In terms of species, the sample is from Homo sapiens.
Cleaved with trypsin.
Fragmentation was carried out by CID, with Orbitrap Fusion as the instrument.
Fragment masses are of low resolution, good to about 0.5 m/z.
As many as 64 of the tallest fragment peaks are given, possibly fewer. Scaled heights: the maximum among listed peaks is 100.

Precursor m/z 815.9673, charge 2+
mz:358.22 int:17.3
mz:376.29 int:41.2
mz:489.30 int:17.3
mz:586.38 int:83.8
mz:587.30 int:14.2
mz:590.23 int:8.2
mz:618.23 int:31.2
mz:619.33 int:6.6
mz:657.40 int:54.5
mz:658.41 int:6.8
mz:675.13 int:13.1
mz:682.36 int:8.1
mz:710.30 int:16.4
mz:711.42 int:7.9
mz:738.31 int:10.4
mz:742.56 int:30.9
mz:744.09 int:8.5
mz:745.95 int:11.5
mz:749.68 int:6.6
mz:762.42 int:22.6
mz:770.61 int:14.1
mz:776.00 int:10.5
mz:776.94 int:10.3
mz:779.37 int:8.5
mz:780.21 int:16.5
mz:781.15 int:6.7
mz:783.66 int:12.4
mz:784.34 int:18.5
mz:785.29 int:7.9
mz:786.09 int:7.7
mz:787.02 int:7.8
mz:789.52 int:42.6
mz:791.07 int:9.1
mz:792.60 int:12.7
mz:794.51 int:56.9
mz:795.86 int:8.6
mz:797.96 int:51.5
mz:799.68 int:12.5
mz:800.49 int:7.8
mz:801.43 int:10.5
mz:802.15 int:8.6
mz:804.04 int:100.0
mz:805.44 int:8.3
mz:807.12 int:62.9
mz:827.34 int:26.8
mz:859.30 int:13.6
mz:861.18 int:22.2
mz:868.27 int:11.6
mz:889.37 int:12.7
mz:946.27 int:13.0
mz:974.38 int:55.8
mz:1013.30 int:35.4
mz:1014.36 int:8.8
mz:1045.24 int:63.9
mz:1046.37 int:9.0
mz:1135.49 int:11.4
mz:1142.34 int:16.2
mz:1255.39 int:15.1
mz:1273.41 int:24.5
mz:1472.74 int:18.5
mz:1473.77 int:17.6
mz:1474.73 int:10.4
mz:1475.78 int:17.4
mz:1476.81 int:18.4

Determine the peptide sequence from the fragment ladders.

Given a precursor m/z of 815.9673 and a charge of 2+, the neutral mass equals 1629.920 Da.

y ladder (C-terminus first), start = water + proton (19.018):
y1 376.29: +357.27 = K(+229.16)
y3 586.38: +210.09 = tentatively L/I + P, order unknown
y4 657.40: +71.02 = A
y5 770.61: +113.21 = L/I
y6 827.34: +56.73 = G
y? 1013.30: +185.96 = tentatively W, or A + D, or E + G, or S + V, order unknown
y? 1273.41: +260.11 = tentatively E + M, or F + L/I, or L/I + M(+15.99), or P + Y, order unknown
From the last y ion to the intact peptide (MH+): 357.52 = Q with the terminal +229.16

The b ladder begins at 1.007 (a proton) and is read from the N-terminus:
b? 618.23: +617.22 = a gap that this step does not resolve
b? 675.13: +56.90 = G
b? 804.04: +128.91 = E
b? 861.18: +57.14 = G
b? 974.38: +113.20 = L/I
b? 1045.24: +70.86 = A
b? 1255.39: +210.15 = tentatively L/I + P, order unknown
How far from the last b ion to MH+ minus water? 357.53 = K(+229.16)

From these steps alone: [TMT6plex]-Q<260.11>GEGLA<210.15>K[TMT6plex]. I and L are not distinguished.

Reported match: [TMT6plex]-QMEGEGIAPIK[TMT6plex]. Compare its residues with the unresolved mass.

Gap 260.11 -> ME (260.083)
Gap 210.15 -> PI (210.137)
The whole peptide comes to 1629.917 Da, against 1629.920 measured.

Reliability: 99%
Peak annotations:
- b1 or y1-H2O, 358.22
- y1, 376.29
- y2 or b2, 489.30
- y3, 586.38
- y3 13C, 587.30
- a3, 590.23
- b3, 618.23
- b3 13C, 619.33
- y4, 657.40
- b4, 675.13
- y5, 770.61
- b5-NH3, 787.02
- b5, 804.04
- precursor-H2O++, 807.12
- y6, 827.34
- b6, 861.18
- b7, 974.38
- y8, 1013.30
- y8 13C, 1014.36
- b8, 1045.24
- b8 13C, 1046.37
- b9 or y9, 1142.34
- b10, 1255.39
- y10, 1273.41